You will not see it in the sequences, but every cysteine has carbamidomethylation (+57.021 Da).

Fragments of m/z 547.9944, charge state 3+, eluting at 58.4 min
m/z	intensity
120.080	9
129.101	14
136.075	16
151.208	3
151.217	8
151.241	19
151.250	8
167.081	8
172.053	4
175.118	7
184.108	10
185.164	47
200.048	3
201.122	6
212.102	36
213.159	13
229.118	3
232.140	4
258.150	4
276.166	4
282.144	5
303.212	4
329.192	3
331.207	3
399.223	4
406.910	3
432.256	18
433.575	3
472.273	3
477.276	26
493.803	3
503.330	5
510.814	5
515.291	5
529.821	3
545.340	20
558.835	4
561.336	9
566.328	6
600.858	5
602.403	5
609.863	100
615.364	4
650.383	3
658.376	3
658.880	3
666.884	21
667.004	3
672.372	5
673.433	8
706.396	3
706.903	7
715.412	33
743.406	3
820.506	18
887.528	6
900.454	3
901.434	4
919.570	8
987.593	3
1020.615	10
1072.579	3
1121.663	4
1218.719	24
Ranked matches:
- VIPNPTTVFKITVGR: secure, 99%
Calculated mass: 1640.9614 Da
Backbone bonds with an ion: 13 of 14
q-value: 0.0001
Observed mass: 1640.961 Da
Explained peaks:
120.080	imm. F
175.118	y1
184.108	int. PN-CO
185.164	a2
201.122	int. TV
212.102	int. PN
213.159	b2
232.140	y2
331.207	y3
399.223	int. PTTV
432.256	y4
477.276	y13^3
510.814	y9^2
545.340	y5
561.336	y10^2
600.858	y11-H2O^2
609.863	y11^2
658.376	y12-NH3^2
658.880	y12-NH3^2 isotope
666.884	y12^2
673.433	y6
706.396	y13-H2O^2
706.903	y13-NH3^2
715.412	y13^2
820.506	y7
919.570	y8
1020.615	y9
1121.663	y10
1218.719	y11

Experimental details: The biological material was derived from Homo sapiens. The study asks whether N-terminal cysteine proteins are acetylated by NatA or oxidised by the oxygen-sensing enzyme ADO. Here, FLAG-tagged JunB was immunoprecipitated from ADO knockout HAP1 cells treated with control siRNA or siRNA against NAA10 or NAA20, with two biological replicates each. The JunB N-terminal acetylation status was then determined by LC-MS/MS. Recorded for this sample: strain: HAP1; material: cells; genotype: ADO knockout, transfected with JUNB-FLAG plasmid; health: chronic myelogenous leukemia derived cell line; treatment: non-targeting control siRNA; dose: 25 nM siRNA; medium: IMDM; extract: JUNB-FLAG immunoprecipitation (Flag-Trap), Arg-C digest. The instrument was Orbitrap Eclipse, and the fragmentation method was HCD.